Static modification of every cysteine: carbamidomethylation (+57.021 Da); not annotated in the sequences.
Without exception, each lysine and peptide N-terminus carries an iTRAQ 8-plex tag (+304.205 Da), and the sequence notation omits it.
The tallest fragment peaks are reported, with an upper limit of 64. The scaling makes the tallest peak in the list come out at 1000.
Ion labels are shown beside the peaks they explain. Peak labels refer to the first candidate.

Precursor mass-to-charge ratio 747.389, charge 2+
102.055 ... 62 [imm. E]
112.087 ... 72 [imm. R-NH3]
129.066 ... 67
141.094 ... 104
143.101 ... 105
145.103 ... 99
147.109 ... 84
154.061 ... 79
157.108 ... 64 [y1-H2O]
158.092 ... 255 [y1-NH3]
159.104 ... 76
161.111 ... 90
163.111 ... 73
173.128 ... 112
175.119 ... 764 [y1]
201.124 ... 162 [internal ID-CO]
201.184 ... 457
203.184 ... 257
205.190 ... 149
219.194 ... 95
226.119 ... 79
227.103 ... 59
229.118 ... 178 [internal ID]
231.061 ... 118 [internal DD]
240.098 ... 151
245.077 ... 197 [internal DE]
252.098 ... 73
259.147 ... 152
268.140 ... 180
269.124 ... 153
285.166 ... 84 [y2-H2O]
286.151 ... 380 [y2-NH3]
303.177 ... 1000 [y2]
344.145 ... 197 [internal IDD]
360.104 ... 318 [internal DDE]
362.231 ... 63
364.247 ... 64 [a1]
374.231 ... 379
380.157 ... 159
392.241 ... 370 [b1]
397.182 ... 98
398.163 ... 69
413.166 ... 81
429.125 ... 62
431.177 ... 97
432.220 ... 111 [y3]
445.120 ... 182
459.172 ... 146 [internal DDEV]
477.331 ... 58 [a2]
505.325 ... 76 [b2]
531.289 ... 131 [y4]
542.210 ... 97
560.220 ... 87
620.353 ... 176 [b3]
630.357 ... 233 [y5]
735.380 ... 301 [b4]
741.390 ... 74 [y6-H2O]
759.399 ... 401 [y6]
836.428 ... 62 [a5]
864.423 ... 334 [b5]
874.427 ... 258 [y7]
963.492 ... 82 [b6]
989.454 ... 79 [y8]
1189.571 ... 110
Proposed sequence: SIDDEVVEQR
Conf.: 99%
Calculated monoisotopic mass: 1492.7676 Da | Cleavages seen: 9 of 9 | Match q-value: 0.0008 | Source protein: 5'-AMP-activated protein kinase catalytic subunit alpha-2 (Prkaa2, Q09137) | Protein positions: 471-480 | Order not shown by the fragments: none

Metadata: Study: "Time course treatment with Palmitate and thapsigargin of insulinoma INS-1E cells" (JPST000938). organism=Rattus rattus. The sample: material: INS-1E insulinoma cells; strain: INS-1E. Protease for the digest: trypsin. Tandem mass spectra were obtained on LTQ Orbitrap Velos by means of HCD fragmentation.